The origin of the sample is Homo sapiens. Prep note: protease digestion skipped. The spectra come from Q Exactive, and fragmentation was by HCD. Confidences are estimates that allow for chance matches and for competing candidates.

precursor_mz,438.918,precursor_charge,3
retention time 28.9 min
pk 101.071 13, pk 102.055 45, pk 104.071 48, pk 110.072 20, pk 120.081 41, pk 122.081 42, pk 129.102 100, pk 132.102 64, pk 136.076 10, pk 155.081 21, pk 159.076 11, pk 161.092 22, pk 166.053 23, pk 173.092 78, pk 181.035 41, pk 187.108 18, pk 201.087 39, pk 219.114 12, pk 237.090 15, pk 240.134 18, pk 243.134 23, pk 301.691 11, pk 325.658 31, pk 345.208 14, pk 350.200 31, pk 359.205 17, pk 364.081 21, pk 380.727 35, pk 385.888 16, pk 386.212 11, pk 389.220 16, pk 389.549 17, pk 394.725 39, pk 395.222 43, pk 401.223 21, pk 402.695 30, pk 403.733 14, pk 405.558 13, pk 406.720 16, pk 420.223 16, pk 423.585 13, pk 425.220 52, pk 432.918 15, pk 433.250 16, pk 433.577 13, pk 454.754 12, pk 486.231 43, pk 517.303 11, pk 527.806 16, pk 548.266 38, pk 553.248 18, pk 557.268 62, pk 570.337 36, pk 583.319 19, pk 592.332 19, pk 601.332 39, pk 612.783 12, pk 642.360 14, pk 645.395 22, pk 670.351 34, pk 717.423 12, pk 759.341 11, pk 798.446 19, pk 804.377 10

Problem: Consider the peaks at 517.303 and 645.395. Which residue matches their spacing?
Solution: Delta = 128.092; match: lysine (K) (residue mass 128.095).

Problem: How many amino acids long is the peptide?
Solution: Peptide length = 11 residues.

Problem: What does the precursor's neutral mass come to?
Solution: 1313.732 Da. Working: subtract the proton mass 1.00728 from the m/z, then multiply by 3.

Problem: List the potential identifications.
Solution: REAEALKQKEL 99%

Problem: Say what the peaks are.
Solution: imm(Q) (101.071), imm(E) (102.055), y1 (132.102), y2-H2O (243.134), p-H2O(3+) (432.918), p-H2O(3+) isotope (433.250), b8-H2O(2+) (454.754), b4 (486.231), y4 (517.303), b9(2+) (527.806), b5 (557.268), b10-H2O(2+) (583.319), b10(2+) (592.332), a6 (642.360), y5 (645.395), b6 (670.351), b7 (798.446)

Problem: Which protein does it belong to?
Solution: Microfibrillar-associated protein 1 (MFAP1, P55081), residues 215 to 225.